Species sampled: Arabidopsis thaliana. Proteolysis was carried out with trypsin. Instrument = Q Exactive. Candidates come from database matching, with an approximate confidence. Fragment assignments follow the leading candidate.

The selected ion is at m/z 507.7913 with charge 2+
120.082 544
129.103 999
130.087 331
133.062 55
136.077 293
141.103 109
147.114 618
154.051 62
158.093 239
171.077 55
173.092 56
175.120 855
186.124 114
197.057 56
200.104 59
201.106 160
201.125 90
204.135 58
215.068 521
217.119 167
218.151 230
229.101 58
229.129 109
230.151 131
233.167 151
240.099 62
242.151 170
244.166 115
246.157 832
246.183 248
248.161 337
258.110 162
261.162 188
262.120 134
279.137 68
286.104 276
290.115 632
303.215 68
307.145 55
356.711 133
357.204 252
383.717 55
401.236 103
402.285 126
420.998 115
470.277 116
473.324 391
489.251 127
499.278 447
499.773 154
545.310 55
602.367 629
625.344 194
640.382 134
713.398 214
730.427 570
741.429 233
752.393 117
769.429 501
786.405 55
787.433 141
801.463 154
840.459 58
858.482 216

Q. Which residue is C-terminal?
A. Arginine [R].

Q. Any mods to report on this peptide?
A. No, nothing to report.

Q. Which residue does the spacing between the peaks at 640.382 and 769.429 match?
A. The difference is 129.047, which corresponds to glutamate (E), residue mass 129.043.

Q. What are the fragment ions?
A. 175.120 is y1, 246.157 is y2, 545.310 is y5, 787.433 is y7, 858.482 is y8, 470.277 is b4, 640.382 is b6, 769.429 is b7, 840.459 is b8, 158.093 is y1-NH3, 229.129 is y2-NH3, 752.393 is b7-NH3, 741.429 is a7, 499.278 is precursor-NH3^2

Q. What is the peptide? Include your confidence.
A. RAIEVAEAR, near certain

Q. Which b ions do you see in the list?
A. b4, b6, b7 and b8.

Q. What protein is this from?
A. Probable alkaline/neutral invertase B (INVB, Q9SW48), residues 494 to 502.

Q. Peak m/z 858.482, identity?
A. Ion y8 is the peak at m/z 858.482: the last 8 residues (AIEVAEAR), charge 1+.